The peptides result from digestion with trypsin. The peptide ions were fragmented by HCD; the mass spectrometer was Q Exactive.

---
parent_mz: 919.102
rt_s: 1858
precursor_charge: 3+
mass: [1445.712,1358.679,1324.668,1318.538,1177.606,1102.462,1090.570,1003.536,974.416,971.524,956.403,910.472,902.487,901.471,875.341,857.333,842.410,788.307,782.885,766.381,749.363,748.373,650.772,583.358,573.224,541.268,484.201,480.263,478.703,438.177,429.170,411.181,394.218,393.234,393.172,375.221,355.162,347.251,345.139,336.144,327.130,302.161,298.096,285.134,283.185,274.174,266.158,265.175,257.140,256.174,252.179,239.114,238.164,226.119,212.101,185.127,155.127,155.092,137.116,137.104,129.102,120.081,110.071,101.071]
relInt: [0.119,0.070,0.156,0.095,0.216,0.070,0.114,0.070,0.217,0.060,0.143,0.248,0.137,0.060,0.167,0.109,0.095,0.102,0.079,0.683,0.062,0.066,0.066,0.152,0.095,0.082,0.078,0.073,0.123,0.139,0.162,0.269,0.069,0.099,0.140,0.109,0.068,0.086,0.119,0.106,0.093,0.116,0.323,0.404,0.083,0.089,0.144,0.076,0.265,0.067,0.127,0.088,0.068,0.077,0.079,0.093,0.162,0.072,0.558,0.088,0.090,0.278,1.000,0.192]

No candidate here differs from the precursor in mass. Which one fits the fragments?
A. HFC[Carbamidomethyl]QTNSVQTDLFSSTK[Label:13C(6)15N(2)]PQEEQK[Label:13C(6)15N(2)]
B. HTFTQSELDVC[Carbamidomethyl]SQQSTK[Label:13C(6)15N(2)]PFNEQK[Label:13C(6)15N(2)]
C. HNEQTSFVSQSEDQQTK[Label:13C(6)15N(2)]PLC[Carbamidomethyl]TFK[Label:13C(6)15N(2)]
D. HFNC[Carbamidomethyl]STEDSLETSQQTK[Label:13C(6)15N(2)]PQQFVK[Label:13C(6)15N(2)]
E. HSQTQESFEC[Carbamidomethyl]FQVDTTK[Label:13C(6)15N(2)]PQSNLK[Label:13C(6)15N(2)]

A; HFC[Carbamidomethyl]QTNSVQTDLFSSTK[Label:13C(6)15N(2)]PQEEQK[Label:13C(6)15N(2)].

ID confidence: 0.99
Matched peaks: Q immonium (101.071), H immonium (110.071), F immonium (120.081), y1-H2O (137.116), y1 (155.127), PQ internal (226.119), TK[Label:13C(6)15N(2)] internal (238.164), a2 (257.140), y2-H2O (265.175), y2-NH3 (266.158), y2 (283.185), b2 (285.134), QTD-H2O internal (327.130), QTD internal (345.139), PQE internal (355.162), y3-H2O (394.218), b7-H2O²⁺ (429.170), b7²⁺ (438.177), b8-H2O²⁺ (478.703), PQEE internal (484.201), y4 (541.268), b4 (573.224), b11-H2O²⁺ (650.772), y6-H2O (748.373), y6-NH3 (749.363), y6 (766.381), b6 (788.307), b7-H2O (857.333), b7 (875.341), y7 (902.487), b8-H2O (956.403), b8 (974.416), y8 (1003.536), y9 (1090.570), b9 (1102.462), y10 (1177.606), b11 (1318.538), y11 (1324.668)